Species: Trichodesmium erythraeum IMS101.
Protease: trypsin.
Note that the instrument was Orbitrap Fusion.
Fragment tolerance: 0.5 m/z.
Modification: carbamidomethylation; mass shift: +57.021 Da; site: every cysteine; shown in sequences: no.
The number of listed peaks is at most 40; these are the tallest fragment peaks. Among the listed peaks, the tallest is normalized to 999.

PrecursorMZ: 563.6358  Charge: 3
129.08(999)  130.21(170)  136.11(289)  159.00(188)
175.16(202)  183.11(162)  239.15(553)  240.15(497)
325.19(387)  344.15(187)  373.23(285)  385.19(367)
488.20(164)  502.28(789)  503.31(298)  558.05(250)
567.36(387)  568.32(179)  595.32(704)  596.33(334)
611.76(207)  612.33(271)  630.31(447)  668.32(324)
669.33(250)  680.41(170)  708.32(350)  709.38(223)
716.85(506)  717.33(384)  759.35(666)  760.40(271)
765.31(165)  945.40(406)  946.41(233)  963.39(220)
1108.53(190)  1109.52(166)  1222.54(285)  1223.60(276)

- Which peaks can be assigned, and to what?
  y(1) +R 175.16, y(4) +PVM 502.28, y(5) +K 630.31, y(6) +E 759.35, y(7) +W 945.40, y(8) +Y 1108.53, y(9) +N 1222.54, y(9)++ 611.76, y(10)++ +L 668.32, y(11)++ +P 716.85, b(2)++ +QK 129.08, b(2)-H2O 239.15, imm. Y 136.11, imm. W 159.00, y(4) isotope 503.31, y(6) isotope 760.40, y(7) isotope 946.41, y(8) isotope 1109.52, y(9) isotope 1223.60

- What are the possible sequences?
  QKPLNYWEKPVMR - 99%

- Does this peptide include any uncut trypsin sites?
  There are none.

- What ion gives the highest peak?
  Assignment for m/z 129.08: b(2)++, i.e. the first 2 residues (QK), charge 2+.

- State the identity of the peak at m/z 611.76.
  mz=611.76; ion=y(9)++; description=the last 9 residues (NYWEKPVMR), charge 2+

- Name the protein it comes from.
  Methyltransferase type 11 (Tery_2173, Q113B9), residues 201 to 213.